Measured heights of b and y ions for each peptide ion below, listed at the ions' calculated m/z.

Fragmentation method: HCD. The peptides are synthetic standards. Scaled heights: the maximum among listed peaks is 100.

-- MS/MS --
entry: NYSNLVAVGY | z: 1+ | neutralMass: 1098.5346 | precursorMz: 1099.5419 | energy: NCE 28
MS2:
239.103 [3.0] y2+
278.114 [22.0] b2+
338.171 [5.0] y3+
365.146 [12.0] b3+
409.208 [3.0] y4+
479.188 [22.0] b4+
508.277 [4.0] y5+
592.273 [100.0] b5+
691.341 [49.0] b6+
762.378 [58.0] b7+
861.446 [30.0] b8+
918.468 [5.0] b9+

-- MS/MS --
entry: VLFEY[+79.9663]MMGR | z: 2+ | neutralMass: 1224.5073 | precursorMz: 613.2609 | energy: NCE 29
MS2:
175.119 [2.0] y1+
213.160 [30.0] b2+
232.140 [7.0] y2+
360.228 [3.0] b3+
363.181 [5.0] y3+
433.650 [2.0] y6++
494.221 [7.0] y4+
507.185 [55.0] y7++
563.727 [9.0] y8++
737.251 [32.0] y5+
866.294 [35.0] y6+
1013.362 [100.0] y7+
1126.446 [8.0] y8+

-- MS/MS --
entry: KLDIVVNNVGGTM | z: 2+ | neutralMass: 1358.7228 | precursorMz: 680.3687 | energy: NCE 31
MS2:
150.058 [100.0] y1+
242.186 [7.6] b2+
251.106 [81.8] y2+
308.127 [10.6] y3+
357.213 [25.8] b3+
365.149 [13.6] y4+
448.764 [31.8] b8++
464.217 [21.2] y5+
470.297 [48.5] b4+
498.298 [15.1] b9++
569.366 [84.9] b5+
605.843 [9.1] b12++
668.434 [75.8] b6+
692.303 [12.1] y7+
782.477 [31.8] b7+
791.372 [6.1] y8+
896.520 [95.5] b8+
995.588 [78.8] b9+
1052.610 [36.4] b10+
1109.631 [40.9] b11+
1210.679 [15.1] b12+

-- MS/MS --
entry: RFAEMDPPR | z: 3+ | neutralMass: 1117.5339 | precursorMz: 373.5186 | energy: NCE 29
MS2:
175.119 [33.0] y1+
185.116 [16.0] y3++
272.172 [22.0] y2+
304.177 [7.0] b2+
369.224 [100.0] y3+
375.214 [23.0] b3+
484.251 [7.0] y4+
504.257 [77.0] b4+
615.292 [2.0] y5+
635.297 [14.0] b5+
750.324 [7.0] b6+

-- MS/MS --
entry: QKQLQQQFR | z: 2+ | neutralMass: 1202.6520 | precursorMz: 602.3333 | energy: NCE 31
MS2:
175.119 [14.0] y1+
257.161 [8.0] b2+
322.187 [14.0] y2+
385.219 [14.0] b3+
450.246 [16.0] y3+
498.303 [2.0] b4+
538.304 [15.0] y8++
578.305 [41.0] y4+
626.362 [1.0] b5+
706.363 [54.0] y5+
819.447 [68.0] y6+
947.506 [100.0] y7+
1075.601 [1.0] y8+

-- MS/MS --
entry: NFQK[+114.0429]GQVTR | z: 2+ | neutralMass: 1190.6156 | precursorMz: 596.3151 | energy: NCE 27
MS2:
175.119 [14.0] y1+
262.119 [22.0] b2+
276.167 [21.0] y2+
375.235 [19.0] y3+
390.177 [21.0] b3+
401.730 [4.0] y6++
465.759 [35.0] y7++
503.294 [10.0] y4+
539.294 [94.0] y8++
560.315 [100.0] y5+
632.315 [20.0] b4+
802.453 [86.0] y6+
916.464 [12.0] b7+
930.512 [67.0] y7+
1017.511 [5.0] b8+

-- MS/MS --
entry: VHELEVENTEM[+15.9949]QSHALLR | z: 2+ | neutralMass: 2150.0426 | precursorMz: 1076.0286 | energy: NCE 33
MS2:
175.119 [21.0] y1+
237.135 [75.0] b2+
288.203 [10.0] y2+
366.177 [100.0] b3+
401.287 [13.0] y3+
472.324 [16.0] y4+
479.261 [25.0] b4+
608.304 [51.0] b5+
609.383 [9.0] y5+
696.415 [10.0] y6+
707.372 [33.0] b6+
824.474 [9.0] y7+
836.415 [17.0] b7+
893.444 [3.0] y15++
950.458 [3.0] b8+
957.965 [2.0] y16++
971.509 [3.0] y8+
1026.494 [8.0] y17++
1051.505 [3.0] b9+
1100.552 [4.0] y9+
1201.599 [6.0] y10+
1315.642 [13.0] y11+
1444.685 [11.0] y12+
1543.753 [3.0] y13+

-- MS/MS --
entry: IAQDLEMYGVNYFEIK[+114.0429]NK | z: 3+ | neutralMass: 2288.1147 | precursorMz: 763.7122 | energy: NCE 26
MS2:
147.113 [9.0] y1+
185.128 [36.0] b2+
261.156 [32.0] y2+
313.187 [16.0] b3+
428.214 [24.0] b4+
446.748 [10.0] y6++
503.294 [52.0] y3+
528.280 [12.0] y7++
541.298 [13.0] b5+
585.301 [15.0] y8++
616.378 [42.0] y4+
634.835 [3.0] y9++
663.346 [12.0] y10++
670.341 [16.0] b6+
744.878 [24.0] y11++
745.420 [78.0] y5+
801.381 [23.0] b7+
810.398 [18.0] y12++
874.919 [21.0] y13++
892.489 [100.0] y6+
931.461 [13.0] y14++
964.444 [10.0] b8+
988.975 [19.0] y15++
1021.466 [32.0] b9+
1053.004 [18.0] y16++
1055.552 [39.0] y7+
1088.523 [25.0] y17++
1120.534 [13.0] b10+
1169.595 [62.0] y8+
1234.577 [15.0] b11+
1268.663 [8.0] y9+
1325.685 [30.0] y10+
1397.641 [7.0] b12+
1488.748 [15.0] y11+
1619.789 [4.0] y12+

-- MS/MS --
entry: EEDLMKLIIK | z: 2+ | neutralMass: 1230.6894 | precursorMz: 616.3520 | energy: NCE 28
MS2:
147.113 [100.0] y1+
259.092 [21.4] b2+
260.197 [64.3] y2+
373.281 [14.3] y3+
374.119 [28.6] b3+
429.796 [14.3] y7++
486.365 [14.3] y4+
487.203 [14.3] b4+
487.309 [42.8] y8++
551.831 [35.7] y9++
614.460 [42.8] y5+
618.244 [7.1] b5+
745.500 [71.4] y6+
858.585 [28.6] y7+
859.423 [35.7] b7+
972.507 [57.1] b8+
973.611 [64.3] y8+
1085.591 [28.6] b9+

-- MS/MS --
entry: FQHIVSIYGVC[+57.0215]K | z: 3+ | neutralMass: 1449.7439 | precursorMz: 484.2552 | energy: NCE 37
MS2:
136.075 [91.0] immonium Y
147.113 [10.0] y1+
276.134 [5.0] b2+
307.143 [100.0] y2+
313.652 [4.0] y5++
356.692 [2.0] b6++
406.212 [14.0] y3+
413.193 [93.0] b3+
463.233 [66.0] y4+
526.277 [27.0] b4+
625.346 [11.0] b5+
626.297 [41.0] y5+
712.378 [10.0] b6+
739.381 [2.0] y6+
826.413 [4.0] y7+

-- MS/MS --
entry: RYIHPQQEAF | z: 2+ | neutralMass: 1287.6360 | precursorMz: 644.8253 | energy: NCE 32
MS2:
166.086 [8.0] y1+
237.123 [4.0] y2+
320.172 [4.0] b2+
334.187 [2.0] b5++
398.217 [24.0] b6++
433.256 [12.0] b3+
462.246 [26.0] b7++
494.225 [4.0] y4+
526.767 [46.0] b8++
562.286 [23.0] b9++
570.315 [100.0] b4+
667.367 [3.0] b5+
719.336 [18.0] y6+
795.426 [19.0] b6+
923.485 [4.0] b7+
1052.527 [3.0] b8+

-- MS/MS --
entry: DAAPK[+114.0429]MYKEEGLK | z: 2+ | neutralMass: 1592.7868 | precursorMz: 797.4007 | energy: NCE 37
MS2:
147.113 [45.0] y1+
187.071 [100.0] b2+
258.108 [11.0] b3+
260.197 [12.0] y2+
317.218 [22.0] y3+
446.261 [22.0] y4+
575.304 [20.0] y5+
620.324 [14.0] y9++
668.850 [99.0] y10++
703.398 [23.0] y6+
866.462 [38.0] y7+
997.502 [57.0] y8+
1239.640 [19.0] y9+
1336.693 [25.0] y10+

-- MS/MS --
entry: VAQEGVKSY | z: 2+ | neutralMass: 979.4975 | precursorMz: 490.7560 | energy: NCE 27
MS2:
171.113 [71.7] b2+
182.081 [29.3] y1+
269.113 [29.3] y2+
299.171 [41.4] b3+
397.208 [84.9] y3+
400.219 [12.1] b8++
405.703 [91.9] y7++
428.214 [19.2] b4+
441.222 [28.3] y8++
485.235 [11.1] b5+
496.277 [10.1] y4+
553.298 [84.9] y5+
584.304 [18.2] b6+
682.341 [100.0] y6+
712.399 [7.1] b7+
799.431 [22.2] b8+
810.399 [77.8] y7+
881.436 [79.8] y8+